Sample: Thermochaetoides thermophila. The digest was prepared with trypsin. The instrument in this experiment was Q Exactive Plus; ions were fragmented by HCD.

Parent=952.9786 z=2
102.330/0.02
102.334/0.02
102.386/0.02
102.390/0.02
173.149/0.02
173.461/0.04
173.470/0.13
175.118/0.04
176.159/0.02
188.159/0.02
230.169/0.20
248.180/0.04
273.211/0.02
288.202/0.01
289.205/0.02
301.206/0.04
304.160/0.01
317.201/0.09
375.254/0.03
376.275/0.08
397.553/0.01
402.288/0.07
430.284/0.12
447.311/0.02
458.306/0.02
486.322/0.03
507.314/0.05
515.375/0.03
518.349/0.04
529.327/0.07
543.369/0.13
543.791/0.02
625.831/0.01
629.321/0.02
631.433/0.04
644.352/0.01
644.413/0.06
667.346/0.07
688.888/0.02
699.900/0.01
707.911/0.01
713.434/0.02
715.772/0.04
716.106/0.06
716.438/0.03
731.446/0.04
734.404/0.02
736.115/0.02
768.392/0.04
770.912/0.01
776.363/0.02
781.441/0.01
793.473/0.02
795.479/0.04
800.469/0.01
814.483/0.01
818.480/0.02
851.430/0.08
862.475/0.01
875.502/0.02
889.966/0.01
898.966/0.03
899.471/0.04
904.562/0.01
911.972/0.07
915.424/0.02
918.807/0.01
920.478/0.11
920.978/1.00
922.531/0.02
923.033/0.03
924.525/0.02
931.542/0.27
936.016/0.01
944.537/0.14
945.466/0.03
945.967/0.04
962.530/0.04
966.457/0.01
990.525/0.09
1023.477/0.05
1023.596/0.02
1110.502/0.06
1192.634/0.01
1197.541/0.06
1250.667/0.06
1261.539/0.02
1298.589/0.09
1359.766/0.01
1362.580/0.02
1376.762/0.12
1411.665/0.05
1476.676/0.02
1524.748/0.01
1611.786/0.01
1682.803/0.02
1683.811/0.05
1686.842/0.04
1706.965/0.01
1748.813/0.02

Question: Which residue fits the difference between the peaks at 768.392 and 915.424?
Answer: The separation is 147.032, consistent with methionine (M) with oxidation at residue mass 147.035.

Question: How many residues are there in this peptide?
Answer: It contains 13 residues.

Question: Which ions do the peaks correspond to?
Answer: {"intact tag": 230.169, "a1": 289.205, "b1": 317.201, "y1": 376.275, "a2": 402.288, "b2": 430.284, "y2": 507.314, "a3": 515.375, "b3": 543.369, "b4": 644.413, "y3": 667.346, "b5-H2O": 713.434, "b5": 731.446, "y4": 768.392, "b6-H2O": 800.469, "b6": 818.480, "y5-CH4SO": 851.430, "b7": 875.502, "y5": 915.424, "parent-CH4SO++": 920.978, "a8": 962.530, "y6-CH4SO": 966.457, "b8": 990.525, "y7-CH4SO": 1023.477, "y8-CH4SO": 1110.502, "y9-CH4SO": 1197.541, "y9": 1261.539, "y10-CH4SO": 1298.589, "y10": 1362.580, "y11-CH4SO": 1411.665, "y12-CH4SO": 1524.748}

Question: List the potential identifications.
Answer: (+229.16)-SIITSSGDM(+15.99)TC(+57.02)MK(+229.16) [0.99]

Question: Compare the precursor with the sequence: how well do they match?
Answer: The error is -1.7 ppm, given a calculated m/z of 952.9802.

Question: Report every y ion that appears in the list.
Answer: y1, y2, y3, y4, y5, y9 and y10.

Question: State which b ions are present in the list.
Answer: b1, b2, b3, b4, b5, b6, b7 and b8.